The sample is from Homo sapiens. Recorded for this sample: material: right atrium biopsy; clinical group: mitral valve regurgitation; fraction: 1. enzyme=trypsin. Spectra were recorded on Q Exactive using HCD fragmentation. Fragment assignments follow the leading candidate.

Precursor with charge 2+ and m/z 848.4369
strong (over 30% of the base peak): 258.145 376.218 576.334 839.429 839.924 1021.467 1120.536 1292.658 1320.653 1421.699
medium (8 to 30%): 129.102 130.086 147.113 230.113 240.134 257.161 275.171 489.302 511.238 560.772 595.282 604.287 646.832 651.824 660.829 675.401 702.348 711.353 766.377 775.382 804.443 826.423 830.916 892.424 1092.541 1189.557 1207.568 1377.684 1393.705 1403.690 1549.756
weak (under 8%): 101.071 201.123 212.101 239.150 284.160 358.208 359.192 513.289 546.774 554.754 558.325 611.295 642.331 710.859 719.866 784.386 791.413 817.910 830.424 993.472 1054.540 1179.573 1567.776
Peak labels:
147.113: y1
275.171: y2
376.218: y3
489.302: y4
576.334: y5
675.401: y6
804.443: y7
1054.540: y9
791.413: y13++
513.289: b4
642.331: b5
892.424: b7
1021.467: b8
511.238: b8++
1120.536: b9
560.772: b9++
1207.568: b10
604.287: b10++
1320.653: b11
660.829: b11++
1421.699: b12
711.353: b12++
1549.756: b13
775.382: b13++
129.102: y1-H2O
130.086: y1-NH3
257.161: y2-H2O
258.145: y2-NH3
358.208: y3-H2O
359.192: y3-NH3
558.325: y5-H2O
1189.557: b10-H2O
595.282: b10-H2O++
651.824: b11-H2O++
1403.690: b12-H2O
702.348: b12-H2O++
766.377: b13-H2O++
993.472: a8
1092.541: a9
1179.573: a10
1292.658: a11
1393.705: a12
839.429: p-H2O++
839.924: p-NH3++
201.123: internal SL
212.101: internal TQ-H2O
230.113: internal TQ
101.071: imm(Q)
Likeliest peptide: NKNRESYEVSLTQK, high, 99%
Chemical formula: C71H118N22O26; Monoisotopic mass: 1694.8588 Da; Share of listed intensity explained: 90%; Stretches of unproven order: K2-R4, S6-Y7